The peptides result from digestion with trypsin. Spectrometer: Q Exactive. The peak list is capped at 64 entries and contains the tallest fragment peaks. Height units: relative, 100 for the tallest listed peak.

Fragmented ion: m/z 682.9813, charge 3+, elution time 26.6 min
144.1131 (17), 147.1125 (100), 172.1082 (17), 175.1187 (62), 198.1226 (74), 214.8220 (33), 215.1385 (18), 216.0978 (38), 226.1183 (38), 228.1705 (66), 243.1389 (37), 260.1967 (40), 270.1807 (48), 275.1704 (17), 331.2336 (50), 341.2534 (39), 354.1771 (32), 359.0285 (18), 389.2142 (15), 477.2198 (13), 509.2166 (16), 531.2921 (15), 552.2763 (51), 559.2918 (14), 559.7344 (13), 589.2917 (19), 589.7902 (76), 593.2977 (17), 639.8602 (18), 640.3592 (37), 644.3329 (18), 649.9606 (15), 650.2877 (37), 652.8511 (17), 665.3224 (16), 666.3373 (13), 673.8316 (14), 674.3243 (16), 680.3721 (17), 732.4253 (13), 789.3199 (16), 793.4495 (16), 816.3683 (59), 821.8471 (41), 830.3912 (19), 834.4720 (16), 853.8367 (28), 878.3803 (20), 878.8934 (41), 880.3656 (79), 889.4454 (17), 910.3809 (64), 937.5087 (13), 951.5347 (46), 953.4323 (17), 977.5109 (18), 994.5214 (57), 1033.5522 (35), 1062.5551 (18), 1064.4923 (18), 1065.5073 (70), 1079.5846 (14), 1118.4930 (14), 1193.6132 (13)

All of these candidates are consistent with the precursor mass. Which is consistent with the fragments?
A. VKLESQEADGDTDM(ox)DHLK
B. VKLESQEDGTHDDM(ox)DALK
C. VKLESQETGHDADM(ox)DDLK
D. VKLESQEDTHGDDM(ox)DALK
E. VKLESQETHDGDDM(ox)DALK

The answer is D, VKLESQEDTHGDDM(ox)DALK. Matching the b and y ions to the spectrum gives 7 for A, 11 for B, 7 for C, 13 for D and 10 for E.

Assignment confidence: 99%
Assignments: 147.1125 y1, 260.1967 y2, 331.2336 y3, 593.2977 y5, 880.3656 y8, 509.2166 y9++, 1118.4930 y10, 559.7344 y10++, 789.3199 y14++, 853.8367 y15++, 910.3809 y16++, 649.9606 y17+++, 228.1705 b2, 341.2534 b3, 816.3683 y8-CH4SO, 953.4323 y9-CH4SO, 477.2198 y9-CH4SO++, 821.8471 y15-CH4SO++, 878.3803 y16-CH4SO++